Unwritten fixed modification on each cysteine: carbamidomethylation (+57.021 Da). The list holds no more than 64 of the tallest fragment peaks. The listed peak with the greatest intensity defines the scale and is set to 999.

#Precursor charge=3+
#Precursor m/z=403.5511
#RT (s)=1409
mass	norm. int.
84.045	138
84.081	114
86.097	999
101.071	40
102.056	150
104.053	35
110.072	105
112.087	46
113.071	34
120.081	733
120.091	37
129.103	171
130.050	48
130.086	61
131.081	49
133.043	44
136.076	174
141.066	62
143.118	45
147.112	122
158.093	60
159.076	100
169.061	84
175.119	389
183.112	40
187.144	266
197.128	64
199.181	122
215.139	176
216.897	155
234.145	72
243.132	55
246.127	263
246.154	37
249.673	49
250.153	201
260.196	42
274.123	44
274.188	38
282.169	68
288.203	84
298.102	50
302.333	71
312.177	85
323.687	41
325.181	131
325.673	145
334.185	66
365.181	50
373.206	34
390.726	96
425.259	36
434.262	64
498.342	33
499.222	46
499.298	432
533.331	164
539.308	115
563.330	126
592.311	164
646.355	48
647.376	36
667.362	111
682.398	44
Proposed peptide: EGELIQNIHR
Confidence: near certain
PTMs: none
Elemental formula: C51H85N17O17
Precursor mass error: +0.4 ppm
Intensity explained: 36%
Bond coverage: 6 of 9
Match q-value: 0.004
From protein: Syntaxin-like protein 1 (QR46_2179, A0A132NUT3)
Observed mass: 1207.631 Da
Order taken from the database: E1-L4
Annotated peaks: [(84.045, "immonium E-H2O"), (86.097, "immonium L/I"), (101.071, "immonium Q"), (102.056, "a1"), (110.072, "immonium H"), (112.087, "immonium R-NH3"), (158.093, "y1-NH3"), (159.076, "a2"), (169.061, "b2-H2O"), (175.119, "y1"), (298.102, "b3-H2O"), (312.177, "y2"), (325.673, "y5-NH3^2+"), (334.185, "y5^2+"), (390.726, "y6^2+"), (425.259, "y3"), (539.308, "y4"), (667.362, "y5")]

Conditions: Organism of origin: Giardia duodenalis assemblage B. Sample details: strain: WBC6; material: trophozoites; genotype: wild type (untransfected); medium: modified TYI-S-33. Protease used: trypsin. The measurements used Q Exactive HF as the mass spectrometer and HCD for fragmentation.